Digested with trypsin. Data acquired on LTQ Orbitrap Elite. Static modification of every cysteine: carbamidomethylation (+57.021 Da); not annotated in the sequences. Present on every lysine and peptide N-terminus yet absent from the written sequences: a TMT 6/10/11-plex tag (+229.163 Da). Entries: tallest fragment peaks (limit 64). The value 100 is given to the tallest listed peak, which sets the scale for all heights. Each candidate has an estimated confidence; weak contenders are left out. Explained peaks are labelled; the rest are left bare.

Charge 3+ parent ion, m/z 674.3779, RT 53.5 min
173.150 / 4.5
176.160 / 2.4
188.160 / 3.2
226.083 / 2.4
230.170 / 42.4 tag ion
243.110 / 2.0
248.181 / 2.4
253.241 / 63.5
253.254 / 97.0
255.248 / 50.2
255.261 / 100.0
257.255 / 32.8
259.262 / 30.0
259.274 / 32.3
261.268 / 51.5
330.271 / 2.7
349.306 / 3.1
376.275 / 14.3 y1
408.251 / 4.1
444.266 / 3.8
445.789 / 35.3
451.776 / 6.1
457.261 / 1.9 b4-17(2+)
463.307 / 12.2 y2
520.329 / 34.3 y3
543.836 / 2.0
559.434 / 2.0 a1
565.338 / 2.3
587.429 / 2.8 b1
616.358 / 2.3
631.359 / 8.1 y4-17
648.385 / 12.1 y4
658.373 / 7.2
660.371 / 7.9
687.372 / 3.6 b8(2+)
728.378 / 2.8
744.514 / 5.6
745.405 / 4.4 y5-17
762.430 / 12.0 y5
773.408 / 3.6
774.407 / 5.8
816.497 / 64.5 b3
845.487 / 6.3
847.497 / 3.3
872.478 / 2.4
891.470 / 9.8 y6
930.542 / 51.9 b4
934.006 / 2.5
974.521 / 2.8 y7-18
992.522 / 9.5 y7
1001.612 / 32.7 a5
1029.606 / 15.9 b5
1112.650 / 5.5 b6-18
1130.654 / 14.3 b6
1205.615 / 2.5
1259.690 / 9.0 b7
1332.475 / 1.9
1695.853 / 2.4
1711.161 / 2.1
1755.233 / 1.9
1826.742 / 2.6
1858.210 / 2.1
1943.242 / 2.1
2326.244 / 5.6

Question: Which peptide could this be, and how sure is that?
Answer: KNDNVTENQGSK
Est. probability: 0.99
Close rivals: none found

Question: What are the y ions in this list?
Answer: y1, y2, y3, y4, y5, y6 and y7.

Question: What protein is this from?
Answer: Pre-mRNA-splicing factor CWC22 (MGAL_10B027643, A0A8B6H3T7), residues 570 to 581.